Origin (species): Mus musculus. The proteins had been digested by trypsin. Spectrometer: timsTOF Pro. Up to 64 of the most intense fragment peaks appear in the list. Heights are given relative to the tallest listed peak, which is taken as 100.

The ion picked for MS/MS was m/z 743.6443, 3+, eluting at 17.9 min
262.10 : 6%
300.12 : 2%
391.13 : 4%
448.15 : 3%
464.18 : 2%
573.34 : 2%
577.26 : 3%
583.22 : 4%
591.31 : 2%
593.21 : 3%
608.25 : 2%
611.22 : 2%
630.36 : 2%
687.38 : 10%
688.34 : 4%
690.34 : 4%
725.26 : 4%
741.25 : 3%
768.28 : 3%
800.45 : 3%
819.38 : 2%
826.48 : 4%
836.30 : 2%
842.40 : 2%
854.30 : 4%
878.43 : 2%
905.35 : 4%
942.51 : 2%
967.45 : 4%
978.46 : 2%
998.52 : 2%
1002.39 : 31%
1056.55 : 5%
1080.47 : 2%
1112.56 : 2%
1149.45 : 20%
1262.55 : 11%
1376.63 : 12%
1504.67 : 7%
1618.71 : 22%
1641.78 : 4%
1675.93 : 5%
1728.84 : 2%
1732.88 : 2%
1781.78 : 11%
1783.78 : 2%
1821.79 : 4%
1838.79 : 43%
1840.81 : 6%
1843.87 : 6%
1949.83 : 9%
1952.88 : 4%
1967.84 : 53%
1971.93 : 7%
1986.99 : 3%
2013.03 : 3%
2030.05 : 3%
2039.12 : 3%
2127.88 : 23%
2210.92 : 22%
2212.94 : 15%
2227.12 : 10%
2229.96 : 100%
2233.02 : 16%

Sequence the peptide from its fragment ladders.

The precursor at m/z 743.6443 with charge 3+ has a neutral mass of 2227.911 Da.

The y ladder begins at 19.018 (water plus a proton) and is read from the C-terminus:
y? 608.25: +589.23 = a stretch that the mass alone does not identify
y? 768.28: +160.03 = C(+57.02)
y? 905.35: +137.07 = H
y? 1002.39: +97.04 = P
y? 1149.45: +147.06 = F
y? 1262.55: +113.10 = L/I
y? 1504.67: +242.12 = possibly E + L/I, or K + N, or N + Q
y? 1618.71: +114.04 = N
y? 1781.78: +163.07 = Y
y? 1838.79: +57.01 = G
y? 1967.84: +129.05 = E
y? 2127.88: +160.04 = C(+57.02)
The last y ion falls 101.04 short of MH+, which corresponds to T

Take a proton (1.007) as the start and read the b series from the N-terminus:
b? 391.13: +390.12 = a stretch that the mass alone does not identify
b? 448.15: +57.02 = G
b? 611.22: +163.07 = Y
b? 725.26: +114.04 = N
b? 854.30: +129.04 = E
b? 1080.47: +226.17 = maybe L/I + L/I

b 854.30 plus y 1262.55 differs from the neutral mass plus two protons by 113.08 = L/I

That gives TC(cam)EGYNELLFPHC(cam)(589.23 Da); these steps do not settle the rest. L is written for L/I.

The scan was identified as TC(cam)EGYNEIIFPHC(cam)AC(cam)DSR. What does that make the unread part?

589.23 Da is AC(cam)DSR, whose residues add up to 589.228.
Calculated mass 2227.909 Da; observed 2227.911 Da.

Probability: 99%
Peak annotations: 608.25 -> y5, 768.28 -> y6, 905.35 -> y7, 1002.39 -> y8, 1149.45 -> y9, 1262.55 -> y10, 1504.67 -> y12, 1618.71 -> y13, 1781.78 -> y14, 1838.79 -> y15, 1967.84 -> y16, 2127.88 -> y17, 391.13 -> b3, 448.15 -> b4, 611.22 -> b5, 725.26 -> b6, 854.30 -> b7, 1080.47 -> b9, 1821.79 -> y15-NH3, 1949.83 -> y16-H2O, 593.21 -> b5-H2O, 583.22 -> a5, 464.18 -> internal EGYN, 741.25 -> internal PHC(cam)AC(cam)D